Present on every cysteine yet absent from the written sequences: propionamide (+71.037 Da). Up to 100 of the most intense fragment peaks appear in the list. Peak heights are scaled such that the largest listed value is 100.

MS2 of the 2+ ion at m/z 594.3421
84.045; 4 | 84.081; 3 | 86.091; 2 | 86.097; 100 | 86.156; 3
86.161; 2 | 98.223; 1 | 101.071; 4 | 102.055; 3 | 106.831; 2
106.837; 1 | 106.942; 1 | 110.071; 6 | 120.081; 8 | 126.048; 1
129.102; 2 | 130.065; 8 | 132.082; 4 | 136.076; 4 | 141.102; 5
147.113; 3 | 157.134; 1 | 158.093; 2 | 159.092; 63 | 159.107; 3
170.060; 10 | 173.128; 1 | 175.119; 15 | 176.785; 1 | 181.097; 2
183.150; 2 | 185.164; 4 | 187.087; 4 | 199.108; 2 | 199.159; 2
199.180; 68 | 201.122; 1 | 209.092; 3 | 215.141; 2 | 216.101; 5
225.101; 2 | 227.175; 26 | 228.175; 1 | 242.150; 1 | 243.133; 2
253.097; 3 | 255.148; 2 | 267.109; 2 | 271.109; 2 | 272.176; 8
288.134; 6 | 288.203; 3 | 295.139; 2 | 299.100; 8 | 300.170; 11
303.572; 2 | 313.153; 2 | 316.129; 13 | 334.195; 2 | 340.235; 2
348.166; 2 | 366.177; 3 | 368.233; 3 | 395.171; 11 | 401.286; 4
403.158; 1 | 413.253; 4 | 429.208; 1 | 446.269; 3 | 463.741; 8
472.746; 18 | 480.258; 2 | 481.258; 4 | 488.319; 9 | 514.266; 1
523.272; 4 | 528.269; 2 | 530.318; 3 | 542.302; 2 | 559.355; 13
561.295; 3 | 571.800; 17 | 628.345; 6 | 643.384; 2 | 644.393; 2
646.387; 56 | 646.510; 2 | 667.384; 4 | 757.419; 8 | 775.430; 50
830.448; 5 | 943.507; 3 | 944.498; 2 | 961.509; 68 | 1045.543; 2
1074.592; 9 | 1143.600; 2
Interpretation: ILWESASLLR (prob. 0.99)
Modifications: none | Theoretical neutral mass: 1186.6710 Da | Error: -1.1 ppm | Explained intensity: 71% | Bonds covered: 9 of 9 | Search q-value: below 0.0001 | Organism: Bos taurus | Observed mass: 1186.670 Da | Order not fixed by the main ion series: none
What each peak is: {"175.119": "y1", "288.203": "y2", "401.286": "y3", "488.319": "y4", "559.355": "y5", "646.387": "y6", "775.430": "y7", "961.509": "y8", "481.258": "y8^2", "1074.592": "y9", "227.175": "b2", "413.253": "b3", "158.093": "y1-NH3", "757.419": "y7-H2O", "472.746": "y8-NH3^2", "199.180": "a2", "173.128": "SL-CO internal", "201.122": "SL internal", "272.176": "LW-CO internal", "288.134": "WE-CO internal", "300.170": "LW internal", "316.129": "WE internal", "403.158": "WES internal", "84.045": "imm. E-H2O", "86.097": "imm. L/I", "102.055": "imm. E", "159.092": "imm. W"}

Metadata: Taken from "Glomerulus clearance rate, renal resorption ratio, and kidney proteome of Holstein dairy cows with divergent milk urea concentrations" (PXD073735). Derived from Bos taurus. Recorded for this sample: strain: German Holstein; material: kidney cortex and medulla; medium: total mixed ration, 15% crude protein. The proteins had been digested by trypsin. The experiment used Q Exactive HF as its mass spectrometer.